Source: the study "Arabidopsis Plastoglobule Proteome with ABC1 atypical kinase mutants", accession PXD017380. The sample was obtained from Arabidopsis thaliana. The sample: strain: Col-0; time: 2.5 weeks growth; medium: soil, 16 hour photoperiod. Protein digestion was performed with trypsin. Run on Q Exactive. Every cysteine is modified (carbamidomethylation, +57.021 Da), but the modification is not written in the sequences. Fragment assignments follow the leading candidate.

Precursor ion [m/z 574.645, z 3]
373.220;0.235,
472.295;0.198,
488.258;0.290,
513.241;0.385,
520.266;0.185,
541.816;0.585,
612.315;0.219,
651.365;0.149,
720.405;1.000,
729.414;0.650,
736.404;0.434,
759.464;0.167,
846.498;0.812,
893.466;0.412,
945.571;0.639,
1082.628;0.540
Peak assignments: y10²⁺ = 541.816 | y13-H2O²⁺ = 720.405 | y13²⁺ = 729.414 | y7 = 759.464 | y8 = 846.498 | y9 = 945.571 | y10 = 1082.628
Peptide: TYDFIHVSGIESLIK
Confidence: very likely
Next best: nothing close
Mods: none | Observed mass: 1720.913 Da